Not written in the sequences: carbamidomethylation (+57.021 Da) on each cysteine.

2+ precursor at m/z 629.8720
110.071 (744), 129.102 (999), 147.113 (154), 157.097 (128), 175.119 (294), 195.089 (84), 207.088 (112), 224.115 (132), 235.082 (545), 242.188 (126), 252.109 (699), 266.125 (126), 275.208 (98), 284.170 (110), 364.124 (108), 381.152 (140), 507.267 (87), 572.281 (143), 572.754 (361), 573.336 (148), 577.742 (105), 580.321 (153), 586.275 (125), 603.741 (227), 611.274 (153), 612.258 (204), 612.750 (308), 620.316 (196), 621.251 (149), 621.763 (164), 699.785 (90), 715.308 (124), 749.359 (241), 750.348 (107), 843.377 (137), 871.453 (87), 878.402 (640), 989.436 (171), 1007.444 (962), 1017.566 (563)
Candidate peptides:
1) LKGDDLQTIKK [90%]
Mods: none
Monoisotopic mass: 1257.7293 Da
Precursor mass error: +0.2 ppm
Share of listed intensity explained: 21%
Backbone bonds with an ion: 5 of 10
Order not fixed by the main ion series: G3-T8
Interpreted peaks:
129.10,y1-H2O
147.11,y1
242.19,b2
275.21,y2
573.34,y10(2+)
871.45,b8
1017.57,y9

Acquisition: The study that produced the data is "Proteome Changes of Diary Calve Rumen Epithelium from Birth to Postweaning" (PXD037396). The specimen is from Bos taurus. Sample conditions: strain: Holstein; material: rumen epithelium. Digestion protease: trypsin. Recorded with HCD fragmentation (instrument: Q Exactive HF).